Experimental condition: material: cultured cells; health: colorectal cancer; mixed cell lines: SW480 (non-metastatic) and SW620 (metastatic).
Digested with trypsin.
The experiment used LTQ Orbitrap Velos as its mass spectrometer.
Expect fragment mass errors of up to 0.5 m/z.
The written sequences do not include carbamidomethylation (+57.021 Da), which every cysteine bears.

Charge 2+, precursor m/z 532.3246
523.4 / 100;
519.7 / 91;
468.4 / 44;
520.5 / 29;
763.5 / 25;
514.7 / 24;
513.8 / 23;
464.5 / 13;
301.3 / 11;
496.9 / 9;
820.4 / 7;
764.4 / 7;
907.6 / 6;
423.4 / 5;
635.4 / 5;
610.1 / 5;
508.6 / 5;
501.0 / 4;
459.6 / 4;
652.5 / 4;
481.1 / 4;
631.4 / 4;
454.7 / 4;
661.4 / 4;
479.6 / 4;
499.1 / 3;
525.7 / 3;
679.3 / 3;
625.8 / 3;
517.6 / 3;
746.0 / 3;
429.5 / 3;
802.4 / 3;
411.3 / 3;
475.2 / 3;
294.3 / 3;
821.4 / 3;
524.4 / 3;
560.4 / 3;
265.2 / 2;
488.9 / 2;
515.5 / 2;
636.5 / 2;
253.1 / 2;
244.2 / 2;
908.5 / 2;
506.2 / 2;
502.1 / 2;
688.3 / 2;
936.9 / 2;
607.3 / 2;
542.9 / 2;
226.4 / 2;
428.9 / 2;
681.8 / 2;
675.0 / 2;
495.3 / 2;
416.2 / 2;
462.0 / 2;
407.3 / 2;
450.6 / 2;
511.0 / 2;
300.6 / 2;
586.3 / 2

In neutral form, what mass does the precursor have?
1062.635 Da, obtained as 2 × (m/z − 1.00728).

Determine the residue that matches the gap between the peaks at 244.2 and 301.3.
They sit 57.1 apart, and that matches glycine (G) (residue mass 57.0).

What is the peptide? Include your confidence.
{"RHELVKGPK": "98%"}

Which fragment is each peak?
244.2: y2; 294.3: b2; 301.3: y3; 423.4: b3; 523.4: prec-H2O^2+; 635.4: b5; 636.5: b5 13C; 763.5: b6; 764.4: b6 13C; 820.4: b7; 821.4: b7 13C; 907.6: y8; 908.5: y8 13C

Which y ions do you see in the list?
y2, y3 and y8.

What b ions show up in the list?
b2, b3, b5, b6 and b7.

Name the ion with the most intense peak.
m/z 523.4 is due to prec-H2O^2+, that is, the whole peptide after loss of water.

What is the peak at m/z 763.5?
It is b6 at m/z 763.5: the first 6 residues (RHELVK), charge 1+.